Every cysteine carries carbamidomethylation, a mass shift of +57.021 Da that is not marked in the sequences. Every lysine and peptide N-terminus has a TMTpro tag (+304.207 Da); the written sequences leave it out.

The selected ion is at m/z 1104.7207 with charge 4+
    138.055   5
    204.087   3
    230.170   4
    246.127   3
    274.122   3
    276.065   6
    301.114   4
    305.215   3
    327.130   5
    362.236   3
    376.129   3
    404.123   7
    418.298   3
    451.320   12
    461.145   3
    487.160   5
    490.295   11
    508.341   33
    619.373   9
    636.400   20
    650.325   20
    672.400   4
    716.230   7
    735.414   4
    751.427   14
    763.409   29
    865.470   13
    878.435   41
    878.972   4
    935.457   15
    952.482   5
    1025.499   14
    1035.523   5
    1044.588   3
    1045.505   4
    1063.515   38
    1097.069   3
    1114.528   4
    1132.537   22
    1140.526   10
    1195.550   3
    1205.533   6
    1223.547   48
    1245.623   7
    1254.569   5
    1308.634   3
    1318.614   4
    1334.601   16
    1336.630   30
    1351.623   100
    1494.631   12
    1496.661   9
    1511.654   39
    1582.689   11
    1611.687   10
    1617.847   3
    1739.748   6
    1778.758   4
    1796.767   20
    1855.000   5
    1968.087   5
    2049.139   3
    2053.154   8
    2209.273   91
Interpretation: GQCLDGQCICDQGFTGEDCSQLACPNDCNDQGK (prob. 99%)
PTMs: only the fixed ones; Chemical formula: C162[13C]14H277N49[15N]4O67S6; Monoisotopic mass: 4414.8573 Da; Error: -0.8 ppm; Protein match: Tenascin (Tnc, A0A8I6ARC1); Location: 198-230; Species: Rattus norvegicus; Neutral mass: 4414.854 Da; Residues whose order the peaks leave open: F14-L22
Assigned peaks: 246.127: int CL-28; 274.122: int CL; 276.065: int CD; 301.114: int DGQ; 305.215: tag ion; 327.130: int PND; 362.236: b1; 376.129: int CSQ; 404.123: int CDQ; 451.320: y1; 461.145: int DGQC; 487.160: int CPND; 490.295: b2; 508.341: y2; 619.373: y3-17; 636.400: y3; 650.325: b3; 716.230: int PNDCND; 735.414: a4; 751.427: y4; 763.409: b4; 865.470: y5; 878.435: b5; 935.457: b6; 1025.499: y6; 1035.523: a7; 1045.505: b7-18; 1063.515: b7; 1140.526: y7; 1195.550: a8; 1205.533: b8-18; 1223.547: b8; 1254.569: y8; 1308.634: a9; 1318.614: b9-18; 1334.601: y9-17; 1336.630: b9; 1351.623: y9; 1494.631: y10-17; 1496.661: b10; 1511.654: y10; 1582.689: y11; 1611.687: b11; 1739.748: b12; 1778.758: b13-18; 1796.767: b13

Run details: Derived from Rattus norvegicus. The sample: material: hippocampus; time: young adult (8 weeks old at start); tmt mix: ethanol gavage and water gavage rats; fraction: 9. Proteins were proteolysed with trypsin. Instrument used: Q Exactive HF.